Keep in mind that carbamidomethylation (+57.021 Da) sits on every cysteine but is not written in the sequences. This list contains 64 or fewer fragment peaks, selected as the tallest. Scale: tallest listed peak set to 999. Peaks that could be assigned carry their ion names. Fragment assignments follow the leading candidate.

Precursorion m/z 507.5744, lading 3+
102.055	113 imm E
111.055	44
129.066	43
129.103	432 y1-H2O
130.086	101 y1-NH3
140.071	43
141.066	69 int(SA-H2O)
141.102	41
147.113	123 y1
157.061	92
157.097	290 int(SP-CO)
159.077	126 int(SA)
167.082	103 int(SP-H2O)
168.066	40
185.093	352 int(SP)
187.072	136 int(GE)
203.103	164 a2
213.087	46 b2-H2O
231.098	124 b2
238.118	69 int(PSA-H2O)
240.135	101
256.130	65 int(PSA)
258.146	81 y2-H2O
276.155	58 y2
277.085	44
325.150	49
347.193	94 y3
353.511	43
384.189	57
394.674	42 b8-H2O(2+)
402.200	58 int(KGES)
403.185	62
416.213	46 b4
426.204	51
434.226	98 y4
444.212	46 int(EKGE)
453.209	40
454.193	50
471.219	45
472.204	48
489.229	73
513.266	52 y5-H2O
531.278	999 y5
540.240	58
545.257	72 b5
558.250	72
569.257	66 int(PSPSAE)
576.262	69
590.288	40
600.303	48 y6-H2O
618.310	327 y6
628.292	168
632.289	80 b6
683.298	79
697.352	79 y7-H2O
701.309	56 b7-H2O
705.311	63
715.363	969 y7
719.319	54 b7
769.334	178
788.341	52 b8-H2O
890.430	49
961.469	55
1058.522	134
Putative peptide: TEKGESSSPSPSAEK
Estimated probability: 99%
Other candidates: none in contention
PTMs: none | Formula: C61H101N17O28 | Calculated monoisotopic mass: 1519.7002 Da | Precursor error: +0.8 ppm | Matched intensity: 75% | Cleavages seen: 12 of 14 | Protein match: Protein ITPRID2 (ITPRID2, P28290) | Location: 309-323 | Organism: Homo sapiens | Stretches of unproven order: T1-E2, K3-G4

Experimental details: Material from Homo sapiens was analysed. Sample details: strain: HCT116 RAD21-mAID-mClover OsTIR1; material: chromatin-bound protein immunoprecipitate. Digestion protease: trypsin. These spectra were measured on Q Exactive. The peak lists were processed by MaxQuant, which moves fragments of known charge to their 1+ m/z.